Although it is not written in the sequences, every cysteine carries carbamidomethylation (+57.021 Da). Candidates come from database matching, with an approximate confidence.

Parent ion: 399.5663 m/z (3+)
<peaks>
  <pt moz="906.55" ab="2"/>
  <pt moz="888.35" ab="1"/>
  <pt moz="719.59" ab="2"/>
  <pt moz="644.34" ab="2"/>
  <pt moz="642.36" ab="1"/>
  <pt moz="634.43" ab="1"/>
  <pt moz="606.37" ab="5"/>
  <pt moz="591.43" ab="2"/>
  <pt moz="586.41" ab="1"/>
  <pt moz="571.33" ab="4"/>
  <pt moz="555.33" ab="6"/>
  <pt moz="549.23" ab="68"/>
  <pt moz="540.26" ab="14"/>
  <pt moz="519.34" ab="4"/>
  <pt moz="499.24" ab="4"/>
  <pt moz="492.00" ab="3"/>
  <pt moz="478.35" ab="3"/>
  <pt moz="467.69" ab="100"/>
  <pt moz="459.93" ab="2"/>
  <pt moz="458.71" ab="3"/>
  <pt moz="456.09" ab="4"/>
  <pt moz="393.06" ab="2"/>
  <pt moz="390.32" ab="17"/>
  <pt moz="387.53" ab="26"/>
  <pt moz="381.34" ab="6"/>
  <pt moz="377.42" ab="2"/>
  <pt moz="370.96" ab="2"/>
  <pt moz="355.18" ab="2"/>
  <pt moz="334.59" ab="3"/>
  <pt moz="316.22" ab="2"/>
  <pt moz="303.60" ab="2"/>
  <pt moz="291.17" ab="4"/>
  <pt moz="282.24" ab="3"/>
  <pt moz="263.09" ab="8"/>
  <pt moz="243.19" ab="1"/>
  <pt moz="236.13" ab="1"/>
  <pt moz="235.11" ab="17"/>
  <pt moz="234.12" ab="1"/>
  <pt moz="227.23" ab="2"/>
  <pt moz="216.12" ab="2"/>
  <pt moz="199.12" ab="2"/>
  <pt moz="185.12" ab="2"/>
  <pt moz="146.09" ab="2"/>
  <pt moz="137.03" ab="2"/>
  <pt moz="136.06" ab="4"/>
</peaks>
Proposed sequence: VYSQISIDK(+8)K(+8), 99%
Intensity explained: 74%; Cleavages seen: 6 of 9; Protein: Dephospho-CoA kinase (coaE, P63830); Taxon: Staphylococcus aureus; Order not fixed by the main ion series: S3-Q4, I7-D8
Fragment matches:
  136.06 immonium Y
  235.11 a2
  263.09 b2
  291.17 y2
  387.53 b7-18(2+)
  467.69 y8(2+)
  478.35 b4
  519.34 y4
  540.26 y9-18(2+)
  549.23 y9(2+)
  591.43 b5
  606.37 y5

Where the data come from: The sample derives from Staphylococcus aureus subsp. aureus str. Newman. Experimental condition: strain: Newman; material: cells; medium: chemically defined medium without methionine; treatment: methionine addition after methionine deprivation; dose: 10 mM methionine. Proteolytic enzyme: trypsin. The fragment scans are low resolution (about ±0.5 m/z).